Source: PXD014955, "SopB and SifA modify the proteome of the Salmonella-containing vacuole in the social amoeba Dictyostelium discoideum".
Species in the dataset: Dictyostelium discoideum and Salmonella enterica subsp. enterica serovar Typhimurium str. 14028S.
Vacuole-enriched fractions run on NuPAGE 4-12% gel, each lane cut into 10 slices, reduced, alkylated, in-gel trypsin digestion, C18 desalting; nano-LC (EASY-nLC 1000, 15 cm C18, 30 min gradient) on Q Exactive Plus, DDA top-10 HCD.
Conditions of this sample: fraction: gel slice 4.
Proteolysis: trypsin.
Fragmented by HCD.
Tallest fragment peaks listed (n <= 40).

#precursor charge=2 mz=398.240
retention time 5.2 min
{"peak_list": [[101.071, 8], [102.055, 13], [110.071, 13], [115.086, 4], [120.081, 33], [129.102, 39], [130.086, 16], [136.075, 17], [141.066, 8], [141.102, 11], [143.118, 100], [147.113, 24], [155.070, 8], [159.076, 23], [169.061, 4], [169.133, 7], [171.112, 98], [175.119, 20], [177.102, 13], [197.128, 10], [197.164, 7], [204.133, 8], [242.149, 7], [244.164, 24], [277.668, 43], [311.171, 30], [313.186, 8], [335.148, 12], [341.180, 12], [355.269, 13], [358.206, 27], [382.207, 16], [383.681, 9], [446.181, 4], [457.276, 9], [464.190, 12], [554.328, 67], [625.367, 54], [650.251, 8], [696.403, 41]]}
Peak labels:
129.102,y1-H2O
130.086,y1-NH3
143.118,a2
147.113,y1
169.133,int PV-CO
171.112,b2
197.128,int PV
242.149,b3
244.164,y2
277.668,y5++
311.171,int PVN
313.186,y6++
341.180,y3-NH3
358.206,y3
382.207,int APVN
457.276,y4
554.328,y5
625.367,y6
696.403,y7
Proposed sequence: VAAPVNPK (almost certain, 99%)
Modified residues: none | Theoretical neutral mass: 794.4650 Da | Share of listed intensity explained: 72% | Bonds covered: 7 of 7 | Source protein: Probable glutamate--tRNA ligase, cytoplasmic (gluS, Q54KB8) | Protein positions: 745-752 | Organism: Dictyostelium discoideum